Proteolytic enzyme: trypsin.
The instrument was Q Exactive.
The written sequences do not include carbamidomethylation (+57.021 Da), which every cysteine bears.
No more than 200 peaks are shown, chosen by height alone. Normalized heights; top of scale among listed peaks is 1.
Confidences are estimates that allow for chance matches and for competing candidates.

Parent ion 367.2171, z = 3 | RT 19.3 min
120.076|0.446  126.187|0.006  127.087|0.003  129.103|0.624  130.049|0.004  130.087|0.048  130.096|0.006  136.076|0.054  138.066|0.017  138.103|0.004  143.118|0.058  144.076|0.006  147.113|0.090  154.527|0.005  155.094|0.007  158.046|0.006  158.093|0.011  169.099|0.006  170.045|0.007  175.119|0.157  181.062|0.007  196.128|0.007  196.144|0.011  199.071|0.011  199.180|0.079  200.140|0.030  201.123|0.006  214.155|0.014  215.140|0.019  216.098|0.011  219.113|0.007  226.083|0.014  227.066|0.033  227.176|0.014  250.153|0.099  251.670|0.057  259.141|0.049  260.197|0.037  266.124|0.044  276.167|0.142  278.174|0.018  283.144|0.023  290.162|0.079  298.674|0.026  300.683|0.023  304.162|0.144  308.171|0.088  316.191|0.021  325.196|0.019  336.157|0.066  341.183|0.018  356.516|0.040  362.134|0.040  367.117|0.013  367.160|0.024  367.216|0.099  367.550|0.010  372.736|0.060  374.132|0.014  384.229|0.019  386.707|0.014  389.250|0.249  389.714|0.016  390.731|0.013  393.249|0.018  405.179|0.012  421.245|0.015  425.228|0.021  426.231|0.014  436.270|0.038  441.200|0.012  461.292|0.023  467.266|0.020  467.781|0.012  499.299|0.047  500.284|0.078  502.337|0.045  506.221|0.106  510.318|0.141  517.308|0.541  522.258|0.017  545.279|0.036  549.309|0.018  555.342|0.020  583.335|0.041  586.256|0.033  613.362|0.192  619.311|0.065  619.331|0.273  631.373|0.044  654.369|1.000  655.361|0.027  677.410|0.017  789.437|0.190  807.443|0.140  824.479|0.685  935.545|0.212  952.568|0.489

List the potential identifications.
FKGLHQITR
Certainty: very high
Also possible: n/a

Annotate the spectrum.
y_5 654.369, b_7 824.479, y_4 517.308, y_8 952.568, y_3 389.250, y_8-NH3 935.545, y_1 175.119, b_2 276.167, b_7-NH3 807.443, precursor^3+ 367.216, y_4-H2O^2+ 250.153, int(GLH) 308.171, y_4-NH3 500.284, b_2-NH3 259.141, y_4-H2O 499.299, int(HQ) 266.124, b_5 583.335, a_5 555.342, int(IT) 215.140, y_6^2+ 384.229, y_8-H2O^2+ 467.781, y_1-NH3 158.093, precursor^3+ isotope 367.550